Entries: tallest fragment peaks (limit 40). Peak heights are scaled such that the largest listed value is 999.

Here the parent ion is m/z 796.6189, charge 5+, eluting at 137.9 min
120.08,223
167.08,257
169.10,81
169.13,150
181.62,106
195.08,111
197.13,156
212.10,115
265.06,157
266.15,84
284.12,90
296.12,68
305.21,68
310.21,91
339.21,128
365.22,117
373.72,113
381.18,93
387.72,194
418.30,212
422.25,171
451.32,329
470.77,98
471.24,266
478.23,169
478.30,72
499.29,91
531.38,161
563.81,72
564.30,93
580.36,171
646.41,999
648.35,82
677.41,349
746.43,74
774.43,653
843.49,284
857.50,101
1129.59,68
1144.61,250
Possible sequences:
1) [TMTpro]-ILDPNTGEPAPVLSSPPPADVSTFLAFPS[Phospho]PEK[TMTpro] - 90%
Modified residues: a TMTpro tag on the N-terminus, phosphorylation on S29 and a TMTpro tag on K32
Calculated mass: 3978.0564 Da
Bond coverage: 9 of 31
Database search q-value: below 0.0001
Organism: Homo sapiens
Neutral mass: 3978.058 Da
What each peak is: 451.32 is y1 | 580.36 is y2 | 677.41 is y3 | 339.21 is y3²⁺ | 471.24 is y5²⁺ | 418.30 is b1 | 531.38 is b2 | 646.41 is b3 | 857.50 is b5 | 1144.61 is b8 | 746.43 is y4-H3PO4 | 373.72 is y4-H3PO4²⁺ | 843.49 is y5-H3PO4 | 422.25 is y5-H3PO4²⁺ | 169.10 is PA internal | 169.13 is PV-CO internal | 197.13 is PV internal | 212.10 is PN internal | 265.06 is PS[Phospho] internal | 266.15 is PAP internal | 284.12 is GEP internal | 310.21 is PVL internal | 365.22 is PAPV internal | 381.18 is PPAD internal | 478.23 is PPPAD internal | 478.30 is PAPVL internal | 120.08 is imm. F | 305.21 is intact tag

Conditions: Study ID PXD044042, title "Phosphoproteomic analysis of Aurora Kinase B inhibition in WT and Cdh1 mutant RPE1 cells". The material is from Homo sapiens. Conditions of this sample: strain: RPE1; material: cells; tmt mix: wild type and Cdh1 mutant, barasertib and untreated. Digestion of the proteins employed trypsin. Instrument = Orbitrap Eclipse; fragmentation = HCD.